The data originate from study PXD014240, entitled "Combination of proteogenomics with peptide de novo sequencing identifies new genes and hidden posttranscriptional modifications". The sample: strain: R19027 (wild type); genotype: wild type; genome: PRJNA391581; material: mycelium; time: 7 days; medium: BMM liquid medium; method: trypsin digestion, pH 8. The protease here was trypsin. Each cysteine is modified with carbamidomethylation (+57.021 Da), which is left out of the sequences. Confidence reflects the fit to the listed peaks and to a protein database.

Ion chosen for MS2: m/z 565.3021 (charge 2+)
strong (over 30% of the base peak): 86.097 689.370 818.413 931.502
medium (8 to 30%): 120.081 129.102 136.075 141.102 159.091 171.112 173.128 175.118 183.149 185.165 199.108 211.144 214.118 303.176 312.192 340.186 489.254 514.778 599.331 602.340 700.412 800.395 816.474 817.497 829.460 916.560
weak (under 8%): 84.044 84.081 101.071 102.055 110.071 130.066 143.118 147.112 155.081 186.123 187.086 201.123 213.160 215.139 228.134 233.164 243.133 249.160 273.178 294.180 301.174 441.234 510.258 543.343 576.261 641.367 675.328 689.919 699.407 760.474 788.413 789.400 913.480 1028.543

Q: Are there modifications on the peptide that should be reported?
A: Negative.

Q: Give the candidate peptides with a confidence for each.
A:
1. TPIESLWAGR [99%]

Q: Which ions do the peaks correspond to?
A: 86.097 -> imm(L/I), 818.413 -> y7+, 689.370 -> y6+, 931.502 -> y8+, 183.149 -> int(PI-CO), 171.112 -> a2+, 199.108 -> b2+, 489.254 -> y4+, 514.778 -> y9++, 211.144 -> int(PI), 159.091 -> imm(W), 175.118 -> y1+, 312.192 -> b3+, 173.128 -> int(SL-CO), 602.340 -> y5+, 340.186 -> int(PIE), 303.176 -> y3+, 800.395 -> y7-H2O+, 243.133 -> int(IE), 441.234 -> b4+, 84.044 -> imm(E-H2O), 102.055 -> imm(E), 215.139 -> int(IE-CO), 1028.543 -> y9+, 201.123 -> int(SL), 510.258 -> b5-H2O+, 294.180 -> b3-H2O+, 913.480 -> y8-H2O+

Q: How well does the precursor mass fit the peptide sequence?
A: With a calculated m/z of 565.3037, the error comes to -2.8 ppm.

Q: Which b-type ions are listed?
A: b2, b3 and b4.